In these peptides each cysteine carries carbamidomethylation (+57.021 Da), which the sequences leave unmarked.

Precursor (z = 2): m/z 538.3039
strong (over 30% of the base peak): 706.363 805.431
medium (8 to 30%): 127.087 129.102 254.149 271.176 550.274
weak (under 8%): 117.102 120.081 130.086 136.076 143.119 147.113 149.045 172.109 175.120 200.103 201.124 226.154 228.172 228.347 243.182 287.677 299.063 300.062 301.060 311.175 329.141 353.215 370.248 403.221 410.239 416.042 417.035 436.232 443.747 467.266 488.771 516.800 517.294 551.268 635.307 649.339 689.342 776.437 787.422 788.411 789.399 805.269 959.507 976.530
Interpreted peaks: 175.120 is y1, 436.232 is y4, 550.274 is y5, 649.339 is y6, 706.363 is y7, 805.431 is y8, 403.221 is y8^2+, 976.530 is y9, 488.771 is y9^2+, 271.176 is b2, 370.248 is b3, 689.342 is y7-17, 788.411 is y8-17, 959.507 is y9-17, 254.149 is b2-17, 353.215 is b3-17, 410.239 is b4-17, 243.182 is a2, 120.081 is immonium F
Proposed peptide: VK(+43.01)VGVNGFGR, probable, 90%
PTMs: carbamylation on K2
Elemental formula: C47H78N16O13
Theoretical neutral mass: 1074.5934 Da
Share of listed intensity explained: 69%
Bond coverage: 7 of 9
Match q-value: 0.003
Neutral mass: 1074.593 Da

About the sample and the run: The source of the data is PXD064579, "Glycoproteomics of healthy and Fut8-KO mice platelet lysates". The sample material stems from Mus musculus. Experimental condition: material: platelet lysate; extract: HILIC glycopeptide enrichment of tryptic peptides. Enzyme used for proteolysis: trypsin. The instrument was Orbitrap Exploris 480, and the fragmentation method was HCD.